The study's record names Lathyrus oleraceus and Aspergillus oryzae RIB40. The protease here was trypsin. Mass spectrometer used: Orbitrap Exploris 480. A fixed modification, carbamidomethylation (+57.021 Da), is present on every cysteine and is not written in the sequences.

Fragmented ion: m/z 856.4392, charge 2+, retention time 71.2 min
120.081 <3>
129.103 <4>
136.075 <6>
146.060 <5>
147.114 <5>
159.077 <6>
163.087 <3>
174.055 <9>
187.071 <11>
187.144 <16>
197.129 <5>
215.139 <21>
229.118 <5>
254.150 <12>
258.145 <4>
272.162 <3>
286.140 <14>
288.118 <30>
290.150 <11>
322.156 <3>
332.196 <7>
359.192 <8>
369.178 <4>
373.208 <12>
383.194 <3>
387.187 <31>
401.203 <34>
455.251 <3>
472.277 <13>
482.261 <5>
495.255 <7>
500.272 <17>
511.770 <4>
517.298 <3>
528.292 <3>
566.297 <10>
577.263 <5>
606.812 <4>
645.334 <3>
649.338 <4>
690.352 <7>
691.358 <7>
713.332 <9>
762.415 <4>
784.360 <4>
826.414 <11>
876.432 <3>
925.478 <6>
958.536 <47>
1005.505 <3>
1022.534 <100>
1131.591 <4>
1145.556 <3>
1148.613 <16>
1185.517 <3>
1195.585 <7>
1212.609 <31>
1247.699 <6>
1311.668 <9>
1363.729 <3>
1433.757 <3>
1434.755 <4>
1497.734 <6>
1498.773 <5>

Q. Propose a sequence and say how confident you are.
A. ITGEVW[+3.9949]PVLM[+15.9949]AYGQK
ID confidence: fairly confident
Other possibilities: none found

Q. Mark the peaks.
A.
ion	m/z
y1	147.11
y3	332.20
y4	495.26
y5	566.30
y6	713.33
y7	826.41
y8	925.48
y9	1022.53
y9++	511.77
y10	1212.61
y10++	606.81
y11	1311.67
y13	1497.73
b2	215.14
b3	272.16
b4	401.20
b5	500.27
b6	690.35
y1-H2O	129.10
y2-NH3	258.15
y7-CH4SO	762.42
y9-CH4SO	958.54
y9-NH3	1005.51
y10-CH4SO	1148.61
y10-NH3	1195.59
b2-H2O	197.13
b3-H2O	254.15
b4-H2O	383.19
b5-H2O	482.26
a2	187.14
a4	373.21
a5	472.28
int TG	159.08
int GE	187.07
int EV	229.12
int GEV	286.14
int TGE	288.12
int VW[+3.9949]	290.15
int TGEV	387.19
Imm-Y	136.08

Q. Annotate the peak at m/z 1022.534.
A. The ion y9 accounts for m/z 1022.534: the last 9 residues (PVLMAYGQK), charge 1+.

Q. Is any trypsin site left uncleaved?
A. No site was missed.